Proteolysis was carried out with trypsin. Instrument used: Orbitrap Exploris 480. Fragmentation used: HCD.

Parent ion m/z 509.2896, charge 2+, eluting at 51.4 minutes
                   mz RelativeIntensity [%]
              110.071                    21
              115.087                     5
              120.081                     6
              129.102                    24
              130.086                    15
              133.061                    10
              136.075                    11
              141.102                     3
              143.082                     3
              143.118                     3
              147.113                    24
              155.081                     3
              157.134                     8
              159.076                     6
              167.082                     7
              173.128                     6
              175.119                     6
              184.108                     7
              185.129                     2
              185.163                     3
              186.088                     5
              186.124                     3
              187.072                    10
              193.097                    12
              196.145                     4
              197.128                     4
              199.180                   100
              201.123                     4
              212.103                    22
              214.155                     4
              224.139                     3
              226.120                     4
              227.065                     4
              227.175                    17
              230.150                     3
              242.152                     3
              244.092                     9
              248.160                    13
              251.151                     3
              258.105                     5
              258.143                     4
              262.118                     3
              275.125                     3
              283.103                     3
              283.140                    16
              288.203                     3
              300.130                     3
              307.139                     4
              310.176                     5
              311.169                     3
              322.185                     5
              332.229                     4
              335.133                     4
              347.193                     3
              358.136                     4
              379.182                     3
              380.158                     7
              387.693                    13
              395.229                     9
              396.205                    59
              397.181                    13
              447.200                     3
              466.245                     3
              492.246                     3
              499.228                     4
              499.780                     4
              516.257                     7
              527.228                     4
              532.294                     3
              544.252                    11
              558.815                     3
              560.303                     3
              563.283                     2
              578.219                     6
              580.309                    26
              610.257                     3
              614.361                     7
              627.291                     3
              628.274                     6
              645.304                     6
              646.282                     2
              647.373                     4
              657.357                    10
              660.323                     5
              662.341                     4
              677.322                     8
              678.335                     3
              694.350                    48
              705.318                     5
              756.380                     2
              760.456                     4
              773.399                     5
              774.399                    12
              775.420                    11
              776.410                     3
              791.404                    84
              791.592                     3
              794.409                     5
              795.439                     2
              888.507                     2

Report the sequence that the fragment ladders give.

Neutral precursor mass: 1016.565 Da, from m/z 509.2896 at charge 2+.

y ions read from the C-terminal end; the starting point is water plus a proton (19.018):
y1 147.113: +128.095 = K
y2 248.160: +101.047 = T
y3 395.229: +147.069 = F
y5 580.309: +185.080 = a gap consistent with A + N, or G + Q
y6 694.350: +114.041 = N
y7 791.404: +97.054 = P
Step from the last y ion to MH+: 226.17 = a mass that would fit L/I + L/I

These steps get as far as [226.17 Da]PN[185.080 Da]FTK, leaving the gaps open.

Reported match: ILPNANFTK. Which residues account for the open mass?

Gap 226.17 -> IL (226.168)
Gap 185.080 -> AN (185.080)
The whole peptide comes to 1016.565 Da, against 1016.565 measured.

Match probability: 0.99
Interpreted peaks: 147.113 y1, 248.160 y2, 395.229 y3, 580.309 y5, 694.350 y6, 791.404 y7, 396.205 y7++, 227.175 b2, 129.102 y1-H2O, 130.086 y1-NH3, 230.150 y2-H2O, 492.246 y4-NH3, 563.283 y5-NH3, 677.322 y6-NH3, 773.399 y7-H2O, 387.693 y7-NH3++, 199.180 a2, 184.108 internal PN-CO, 186.088 internal NA, 212.103 internal PN, 262.118 internal NF, 283.140 internal PNA, 300.130 internal NAN, 397.181 internal PNAN, 447.200 internal NANF, 544.252 internal PNANF, 120.081 imm. F